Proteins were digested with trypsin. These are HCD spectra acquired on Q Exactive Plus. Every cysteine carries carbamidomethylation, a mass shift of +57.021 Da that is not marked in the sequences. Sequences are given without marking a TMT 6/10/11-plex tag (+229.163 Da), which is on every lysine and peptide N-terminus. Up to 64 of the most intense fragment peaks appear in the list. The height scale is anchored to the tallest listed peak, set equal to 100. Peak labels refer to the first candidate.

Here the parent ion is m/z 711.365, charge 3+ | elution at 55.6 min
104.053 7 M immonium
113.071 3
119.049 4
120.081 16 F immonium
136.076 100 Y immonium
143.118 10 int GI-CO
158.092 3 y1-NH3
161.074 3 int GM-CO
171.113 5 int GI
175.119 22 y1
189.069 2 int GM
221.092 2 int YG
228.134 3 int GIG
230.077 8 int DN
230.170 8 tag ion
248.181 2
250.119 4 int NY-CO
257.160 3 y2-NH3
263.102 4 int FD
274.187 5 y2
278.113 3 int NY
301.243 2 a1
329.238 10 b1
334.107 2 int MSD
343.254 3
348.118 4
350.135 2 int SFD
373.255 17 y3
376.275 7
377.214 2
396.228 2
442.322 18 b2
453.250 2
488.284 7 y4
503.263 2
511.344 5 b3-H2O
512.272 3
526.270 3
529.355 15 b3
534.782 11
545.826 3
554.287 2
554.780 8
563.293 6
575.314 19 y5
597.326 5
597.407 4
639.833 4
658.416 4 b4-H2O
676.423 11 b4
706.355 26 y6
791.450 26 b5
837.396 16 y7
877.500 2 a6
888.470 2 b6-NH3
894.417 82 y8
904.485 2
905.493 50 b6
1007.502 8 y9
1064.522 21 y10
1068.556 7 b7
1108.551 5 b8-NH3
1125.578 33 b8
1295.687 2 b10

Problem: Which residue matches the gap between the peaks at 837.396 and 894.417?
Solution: The observed gap, 57.021, agrees with the residue mass of glycine (G), 57.021.

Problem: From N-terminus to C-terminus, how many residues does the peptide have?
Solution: 17 residues in total.

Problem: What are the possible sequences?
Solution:
1) VISFDNYGIGMMSDVVR (confidence 99%)

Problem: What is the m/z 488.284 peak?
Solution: The ion y4 gives the peak at m/z 488.284; it corresponds to the last 4 residues (DVVR), charge 1+.

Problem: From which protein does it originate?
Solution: Hydrogenase iron-sulfur subunit (E8L03_09640, A0ABX6NEY9), residues 603 to 619; it is shared, with other genes numbering 1.